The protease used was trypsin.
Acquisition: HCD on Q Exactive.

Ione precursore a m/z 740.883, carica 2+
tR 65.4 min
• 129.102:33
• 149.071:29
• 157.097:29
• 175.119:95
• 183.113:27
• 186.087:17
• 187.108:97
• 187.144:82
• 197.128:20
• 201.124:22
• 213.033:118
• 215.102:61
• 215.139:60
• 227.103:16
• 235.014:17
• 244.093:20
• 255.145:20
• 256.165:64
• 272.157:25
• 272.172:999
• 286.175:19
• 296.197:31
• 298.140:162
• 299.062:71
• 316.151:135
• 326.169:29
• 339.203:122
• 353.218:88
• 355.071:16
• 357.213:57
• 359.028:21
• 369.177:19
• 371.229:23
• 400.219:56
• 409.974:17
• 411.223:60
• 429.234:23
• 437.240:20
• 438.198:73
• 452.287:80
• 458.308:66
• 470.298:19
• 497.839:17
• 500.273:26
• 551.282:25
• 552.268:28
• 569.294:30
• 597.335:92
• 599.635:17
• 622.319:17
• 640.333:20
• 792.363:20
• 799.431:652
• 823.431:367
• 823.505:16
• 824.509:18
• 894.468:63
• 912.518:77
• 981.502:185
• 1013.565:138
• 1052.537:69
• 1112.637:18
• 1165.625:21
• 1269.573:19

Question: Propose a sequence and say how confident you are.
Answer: DVTLASAPEPLDPR (prob. 99%)

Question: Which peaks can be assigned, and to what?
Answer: y1 (175.119), y2 (272.172), y5 (597.335), y7 (823.431), y8 (894.468), y10 (1052.537), y11 (1165.625), b2 (215.102), b3 (316.151), b4 (429.234), b5 (500.273), y2-NH3 (255.145), b3-H2O (298.140), b4-H2O (411.223), b6-H2O (569.294), b7-H2O (640.333), a2 (187.108), internal-VT-H2O (183.113), internal-TL-CO (187.144), internal-TL-H2O (197.128), internal-VT (201.124), internal-TL (215.139), internal-PE (227.103), internal-TLA (286.175), internal-PLD (326.169), internal-PEPL (437.240), internal-PEPLD (552.268)